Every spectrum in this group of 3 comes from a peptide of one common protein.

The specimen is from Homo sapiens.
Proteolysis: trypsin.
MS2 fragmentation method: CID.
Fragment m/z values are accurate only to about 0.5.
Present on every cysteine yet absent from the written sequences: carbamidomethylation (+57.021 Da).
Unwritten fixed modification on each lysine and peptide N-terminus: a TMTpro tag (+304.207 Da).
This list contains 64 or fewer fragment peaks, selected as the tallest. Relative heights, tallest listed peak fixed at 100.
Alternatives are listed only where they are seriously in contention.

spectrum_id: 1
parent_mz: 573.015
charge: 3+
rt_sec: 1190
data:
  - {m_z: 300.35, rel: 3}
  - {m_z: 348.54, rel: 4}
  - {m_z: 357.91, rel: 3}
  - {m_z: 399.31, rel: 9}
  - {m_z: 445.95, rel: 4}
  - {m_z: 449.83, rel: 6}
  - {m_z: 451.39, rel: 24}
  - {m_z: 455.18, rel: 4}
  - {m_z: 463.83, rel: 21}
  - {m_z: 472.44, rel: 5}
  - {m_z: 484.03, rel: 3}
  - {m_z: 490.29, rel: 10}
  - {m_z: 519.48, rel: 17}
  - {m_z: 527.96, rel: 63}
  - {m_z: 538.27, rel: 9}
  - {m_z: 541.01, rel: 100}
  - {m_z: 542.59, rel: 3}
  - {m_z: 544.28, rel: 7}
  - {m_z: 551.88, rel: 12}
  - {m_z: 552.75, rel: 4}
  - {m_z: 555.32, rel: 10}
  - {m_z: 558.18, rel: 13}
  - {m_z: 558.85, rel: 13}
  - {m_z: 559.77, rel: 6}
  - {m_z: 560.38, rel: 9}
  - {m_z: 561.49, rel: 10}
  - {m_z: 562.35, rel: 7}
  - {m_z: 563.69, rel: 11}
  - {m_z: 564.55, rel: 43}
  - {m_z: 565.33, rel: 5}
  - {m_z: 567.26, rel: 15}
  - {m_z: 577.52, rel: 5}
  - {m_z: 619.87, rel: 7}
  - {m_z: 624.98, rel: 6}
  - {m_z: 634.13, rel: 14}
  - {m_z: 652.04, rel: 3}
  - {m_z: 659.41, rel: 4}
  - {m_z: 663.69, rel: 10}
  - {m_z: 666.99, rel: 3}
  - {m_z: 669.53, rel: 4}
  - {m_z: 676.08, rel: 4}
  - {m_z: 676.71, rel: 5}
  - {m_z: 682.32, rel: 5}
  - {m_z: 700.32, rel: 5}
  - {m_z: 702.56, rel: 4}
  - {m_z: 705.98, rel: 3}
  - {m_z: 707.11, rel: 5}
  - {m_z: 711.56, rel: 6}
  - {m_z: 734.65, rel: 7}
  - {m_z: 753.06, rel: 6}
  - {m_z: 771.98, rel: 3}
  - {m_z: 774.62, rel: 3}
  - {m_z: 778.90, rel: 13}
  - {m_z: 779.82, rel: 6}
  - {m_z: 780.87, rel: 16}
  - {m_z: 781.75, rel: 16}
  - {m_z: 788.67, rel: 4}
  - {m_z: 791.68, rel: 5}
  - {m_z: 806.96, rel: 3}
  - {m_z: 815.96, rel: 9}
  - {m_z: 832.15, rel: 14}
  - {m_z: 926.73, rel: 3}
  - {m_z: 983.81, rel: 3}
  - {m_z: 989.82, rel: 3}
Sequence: LHNQEQVIK
ID confidence: very strong
Fragment ions: 399.31 = b4++ | 451.39 = y1 | 463.83 = b5++ | 527.96 = b6++ | 555.32 = b2 | 564.55 = y2 | 567.26 = parent-H2O+++ | 577.52 = b7++ | 634.13 = b8++ | 663.69 = y3 | 669.53 = b3 | 791.68 = y4 | 926.73 = b5

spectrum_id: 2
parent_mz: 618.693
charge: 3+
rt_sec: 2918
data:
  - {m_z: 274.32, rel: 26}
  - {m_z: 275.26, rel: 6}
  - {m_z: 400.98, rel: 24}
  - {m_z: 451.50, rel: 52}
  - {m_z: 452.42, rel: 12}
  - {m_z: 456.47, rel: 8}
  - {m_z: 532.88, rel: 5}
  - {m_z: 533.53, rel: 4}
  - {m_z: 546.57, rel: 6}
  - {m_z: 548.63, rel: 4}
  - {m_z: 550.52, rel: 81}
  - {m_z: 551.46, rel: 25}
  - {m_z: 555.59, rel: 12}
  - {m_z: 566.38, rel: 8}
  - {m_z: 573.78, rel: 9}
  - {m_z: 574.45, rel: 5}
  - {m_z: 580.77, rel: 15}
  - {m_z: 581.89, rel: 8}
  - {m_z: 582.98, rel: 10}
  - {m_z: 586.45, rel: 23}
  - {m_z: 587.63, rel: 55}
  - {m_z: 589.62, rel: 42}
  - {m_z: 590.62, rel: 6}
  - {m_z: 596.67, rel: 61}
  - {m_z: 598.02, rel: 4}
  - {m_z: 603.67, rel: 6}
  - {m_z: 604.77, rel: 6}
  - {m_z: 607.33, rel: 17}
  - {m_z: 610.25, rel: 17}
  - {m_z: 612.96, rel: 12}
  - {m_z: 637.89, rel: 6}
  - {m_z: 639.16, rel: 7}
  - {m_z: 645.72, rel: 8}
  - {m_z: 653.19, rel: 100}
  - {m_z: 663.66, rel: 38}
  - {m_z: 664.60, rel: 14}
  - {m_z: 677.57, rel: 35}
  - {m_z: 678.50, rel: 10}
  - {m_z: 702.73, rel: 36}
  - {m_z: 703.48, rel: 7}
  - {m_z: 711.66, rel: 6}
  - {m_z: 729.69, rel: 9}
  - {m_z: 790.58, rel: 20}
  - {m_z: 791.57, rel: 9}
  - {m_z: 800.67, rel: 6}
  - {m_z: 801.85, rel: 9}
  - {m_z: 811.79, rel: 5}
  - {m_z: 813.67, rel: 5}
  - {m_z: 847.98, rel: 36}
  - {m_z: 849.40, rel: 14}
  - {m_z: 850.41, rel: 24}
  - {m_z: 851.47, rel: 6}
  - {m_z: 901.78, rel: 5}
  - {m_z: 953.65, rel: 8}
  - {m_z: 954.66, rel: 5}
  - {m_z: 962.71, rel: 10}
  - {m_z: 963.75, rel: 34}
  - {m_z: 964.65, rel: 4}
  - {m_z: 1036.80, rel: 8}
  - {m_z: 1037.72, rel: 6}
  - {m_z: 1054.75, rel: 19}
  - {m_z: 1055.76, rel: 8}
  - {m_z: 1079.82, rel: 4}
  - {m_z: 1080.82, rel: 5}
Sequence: EQDIYTHLVK
ID confidence: very strong
Fragment ions: 400.98 = y4++ | 451.50 = y1 | 452.42 = y1 isotope | 532.88 = y6++ | 550.52 = y2 | 551.46 = y2 isotope | 587.63 = b7-H2O++ | 589.62 = y7++ | 596.67 = b7++ | 612.96 = parent-H2O+++ | 653.19 = b8++ | 663.66 = y3 | 664.60 = y3 isotope | 677.57 = b3 | 678.50 = b3 isotope | 702.73 = b9++ | 790.58 = b4 | 791.57 = b4 isotope | 800.67 = y4 | 901.78 = y5 | 953.65 = b5 | 954.66 = b5 isotope | 1054.75 = b6 | 1055.76 = b6 isotope

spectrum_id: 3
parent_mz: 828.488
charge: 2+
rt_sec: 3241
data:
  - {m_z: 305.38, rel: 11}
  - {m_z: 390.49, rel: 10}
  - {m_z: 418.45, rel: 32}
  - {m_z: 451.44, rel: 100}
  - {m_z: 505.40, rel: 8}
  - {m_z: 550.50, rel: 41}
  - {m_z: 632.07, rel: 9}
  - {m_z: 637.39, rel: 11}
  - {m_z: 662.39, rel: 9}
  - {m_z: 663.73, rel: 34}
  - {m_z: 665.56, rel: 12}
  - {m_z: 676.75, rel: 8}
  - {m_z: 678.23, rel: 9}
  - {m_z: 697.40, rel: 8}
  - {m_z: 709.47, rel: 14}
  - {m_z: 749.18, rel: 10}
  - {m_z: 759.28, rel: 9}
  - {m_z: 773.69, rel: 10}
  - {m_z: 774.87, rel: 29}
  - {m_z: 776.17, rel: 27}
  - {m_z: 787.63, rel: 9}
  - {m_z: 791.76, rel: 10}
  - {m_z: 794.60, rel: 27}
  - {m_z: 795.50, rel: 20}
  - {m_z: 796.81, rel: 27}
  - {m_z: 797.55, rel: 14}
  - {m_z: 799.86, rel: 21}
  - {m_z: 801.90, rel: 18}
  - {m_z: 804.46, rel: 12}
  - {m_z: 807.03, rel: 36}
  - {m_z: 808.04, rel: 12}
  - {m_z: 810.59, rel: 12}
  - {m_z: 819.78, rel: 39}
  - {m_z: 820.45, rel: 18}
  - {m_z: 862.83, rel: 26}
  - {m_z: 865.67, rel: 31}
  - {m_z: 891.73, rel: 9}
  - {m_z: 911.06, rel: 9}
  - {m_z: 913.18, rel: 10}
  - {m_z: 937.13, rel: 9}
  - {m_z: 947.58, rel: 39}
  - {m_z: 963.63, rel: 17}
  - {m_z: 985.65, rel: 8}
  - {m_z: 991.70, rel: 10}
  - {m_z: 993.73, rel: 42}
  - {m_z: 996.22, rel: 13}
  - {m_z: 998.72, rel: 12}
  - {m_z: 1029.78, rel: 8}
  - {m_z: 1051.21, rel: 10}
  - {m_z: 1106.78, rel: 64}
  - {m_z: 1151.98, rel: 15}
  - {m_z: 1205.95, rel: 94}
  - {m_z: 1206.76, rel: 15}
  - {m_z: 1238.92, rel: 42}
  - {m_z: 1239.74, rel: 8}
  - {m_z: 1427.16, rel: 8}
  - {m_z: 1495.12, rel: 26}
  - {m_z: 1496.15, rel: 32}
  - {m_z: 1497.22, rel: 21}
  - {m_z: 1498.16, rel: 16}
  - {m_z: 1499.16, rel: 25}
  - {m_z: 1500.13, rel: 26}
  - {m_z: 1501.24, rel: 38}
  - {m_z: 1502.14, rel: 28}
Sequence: LSCEAQLVK
ID confidence: very strong
Fragment ions: 390.49 = a1 | 418.45 = b1 | 451.44 = y1 | 505.40 = b2 | 550.50 = y2 | 637.39 = a3 | 663.73 = y3 | 665.56 = b3 | 791.76 = y4 | 794.60 = b4 | 819.78 = parent-H2O++ | 862.83 = y5 | 865.67 = b5 | 991.70 = y6 | 993.73 = b6 | 1106.78 = b7 | 1151.98 = y7 | 1205.95 = b8 | 1206.76 = b8 isotope | 1238.92 = y8 | 1239.74 = y8 isotope

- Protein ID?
  CDK5 regulatory subunit-associated protein 2 (CDK5RAP2, Q96SN8).